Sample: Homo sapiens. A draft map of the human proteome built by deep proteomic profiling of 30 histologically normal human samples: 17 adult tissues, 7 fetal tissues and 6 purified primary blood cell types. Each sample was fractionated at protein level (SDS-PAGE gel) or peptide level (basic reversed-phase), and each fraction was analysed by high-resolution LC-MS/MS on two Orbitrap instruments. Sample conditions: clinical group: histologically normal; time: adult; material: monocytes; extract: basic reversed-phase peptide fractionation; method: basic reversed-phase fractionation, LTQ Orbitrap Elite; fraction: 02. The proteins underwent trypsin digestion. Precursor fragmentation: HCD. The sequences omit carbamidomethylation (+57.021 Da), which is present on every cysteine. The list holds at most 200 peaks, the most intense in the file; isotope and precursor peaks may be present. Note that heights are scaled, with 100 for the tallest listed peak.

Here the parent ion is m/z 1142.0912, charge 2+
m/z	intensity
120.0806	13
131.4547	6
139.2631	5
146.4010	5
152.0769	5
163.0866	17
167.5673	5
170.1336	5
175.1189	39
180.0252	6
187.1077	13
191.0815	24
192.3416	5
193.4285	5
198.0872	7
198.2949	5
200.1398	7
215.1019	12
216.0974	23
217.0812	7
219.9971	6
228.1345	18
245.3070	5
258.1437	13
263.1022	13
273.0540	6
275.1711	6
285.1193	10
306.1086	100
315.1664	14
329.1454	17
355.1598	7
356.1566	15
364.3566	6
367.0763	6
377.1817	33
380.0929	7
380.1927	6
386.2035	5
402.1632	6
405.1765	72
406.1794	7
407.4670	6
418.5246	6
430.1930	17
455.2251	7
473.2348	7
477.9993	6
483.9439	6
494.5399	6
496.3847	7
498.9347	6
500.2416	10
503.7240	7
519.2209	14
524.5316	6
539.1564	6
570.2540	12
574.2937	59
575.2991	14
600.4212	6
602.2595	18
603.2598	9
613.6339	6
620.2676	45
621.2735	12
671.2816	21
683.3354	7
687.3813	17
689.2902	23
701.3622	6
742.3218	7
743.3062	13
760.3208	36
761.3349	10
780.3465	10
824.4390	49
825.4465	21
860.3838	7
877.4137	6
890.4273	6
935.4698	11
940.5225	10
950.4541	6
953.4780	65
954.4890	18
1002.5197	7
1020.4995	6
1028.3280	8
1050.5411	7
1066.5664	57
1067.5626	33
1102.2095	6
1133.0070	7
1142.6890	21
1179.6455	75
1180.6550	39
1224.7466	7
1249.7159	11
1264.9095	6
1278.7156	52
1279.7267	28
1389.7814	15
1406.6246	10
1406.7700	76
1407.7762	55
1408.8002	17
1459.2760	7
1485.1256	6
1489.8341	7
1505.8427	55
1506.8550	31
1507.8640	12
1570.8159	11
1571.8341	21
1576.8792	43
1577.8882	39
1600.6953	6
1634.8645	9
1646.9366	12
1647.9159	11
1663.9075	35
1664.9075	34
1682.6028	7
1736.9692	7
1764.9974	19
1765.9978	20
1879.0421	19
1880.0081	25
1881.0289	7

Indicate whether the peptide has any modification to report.
Yes, list carbamylation on the N-terminus.

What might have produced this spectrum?
[+43.0058]-FDVNTSAVQVLIEHIGNLDR
How sure: 99%

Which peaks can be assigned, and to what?
- b2, 306.1086
- y12, 1406.7700
- y10, 1179.6455
- b3, 405.1765
- y8, 953.4780
- y5, 574.2937
- y9, 1066.5664
- y12 M+1, 1407.7762
- y13, 1505.8427
- y11, 1278.7156
- y7, 824.4390
- b5, 620.2676
- y14, 1576.8792
- y1, 175.1189
- y14 M+1, 1577.8882
- y10 M+1, 1180.6550
- b7-H2O, 760.3208
- y15, 1663.9075
- y15 M+1, 1664.9075
- y9 M+1, 1067.5626
- a3, 377.1817
- y13 M+1, 1506.8550
- y11 M+1, 1279.7267
- b1, 191.0815
- NT internal, 216.0974
- b6-H2O, 689.2902
- y7 M+1, 825.4465
- VQ internal, 228.1345
- b5-H2O, 602.2595
- y8 M+1, 954.4890
- DVN internal, 329.1454
- y6, 687.3813
- DVNT internal, 430.1930
- a1, 163.0866
- VNT internal, 315.1664
- b4, 519.2209
- y5 M+1, 575.2991
- imm(F), 120.0806
- DV-CO internal, 187.1077
- SAV internal, 258.1437
- b5 M+1, 621.2735
- DV internal, 215.1019
- y13 M+2, 1507.8640
- y8-H2O, 935.4698
- y4-NH3, 500.2416
- b5-H2O M+1, 603.2598
- b3 M+1, 406.1794
- b8-NH3, 860.3838
- NT-H2O internal, 198.0872
- VQ-CO internal, 200.1398
- IEH internal, 380.1927
- y3-NH3, 386.2035